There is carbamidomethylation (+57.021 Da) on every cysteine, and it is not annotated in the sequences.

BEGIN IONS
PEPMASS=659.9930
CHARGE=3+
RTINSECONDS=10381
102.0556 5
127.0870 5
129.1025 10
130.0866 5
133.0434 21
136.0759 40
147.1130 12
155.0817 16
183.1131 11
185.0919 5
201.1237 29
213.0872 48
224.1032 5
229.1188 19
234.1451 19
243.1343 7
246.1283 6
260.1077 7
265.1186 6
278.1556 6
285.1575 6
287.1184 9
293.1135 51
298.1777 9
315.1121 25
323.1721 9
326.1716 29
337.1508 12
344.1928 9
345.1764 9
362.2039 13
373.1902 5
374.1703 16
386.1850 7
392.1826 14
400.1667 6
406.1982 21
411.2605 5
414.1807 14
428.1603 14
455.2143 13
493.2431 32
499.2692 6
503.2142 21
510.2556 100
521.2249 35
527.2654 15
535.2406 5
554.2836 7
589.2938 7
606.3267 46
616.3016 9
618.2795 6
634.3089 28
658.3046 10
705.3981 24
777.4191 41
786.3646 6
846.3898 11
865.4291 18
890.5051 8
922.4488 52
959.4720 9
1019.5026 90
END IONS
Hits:
- EVYELPDIPGCVLMQSK (prob. 0.99)
Modified residues: only the fixed ones | Theoretical neutral mass: 1976.9587 Da | Precursor mass error: -0.8 ppm | Bond coverage: 14 of 16 | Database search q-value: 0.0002
Fragment matches: 147.1130 = y1, 234.1451 = y2, 362.2039 = y3, 493.2431 = y4, 606.3267 = y5, 705.3981 = y6, 865.4291 = y7, 922.4488 = y8, 1019.5026 = y9, 510.2556 = y9^2, 229.1188 = b2, 392.1826 = b3, 521.2249 = b4, 634.3089 = b5, 846.3898 = b7, 959.4720 = b8, 129.1025 = y1-18, 130.0866 = y1-17, 344.1928 = y3-18, 345.1764 = y3-17, 374.1703 = b3-18, 503.2142 = b4-18, 616.3016 = b5-18, 102.0556 = a1, 201.1237 = a2, 127.0870 = internal-PG-28, 155.0817 = internal-PG, 185.0919 = internal-PD-28, 213.0872 = internal-PD, 243.1343 = internal-EL, 260.1077 = internal-CV, 265.1186 = internal-YE-28, 293.1135 = internal-YE, 315.1121 = internal-PGC, 326.1716 = internal-LPD, 373.1902 = internal-CVL, 406.1982 = internal-YEL, 414.1807 = internal-PGCV, 455.2143 = internal-ELPD, 527.2654 = internal-PGCVL, 658.3046 = internal-PGCVLM, 133.0434 = immonium C(cam), 136.0759 = immonium Y

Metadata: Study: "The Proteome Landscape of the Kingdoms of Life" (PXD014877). The sample: organism: Gallus gallus; fraction: high-pH fraction 7. The protein sample was treated with trypsin for digestion. Acquisition: HCD on Q Exactive.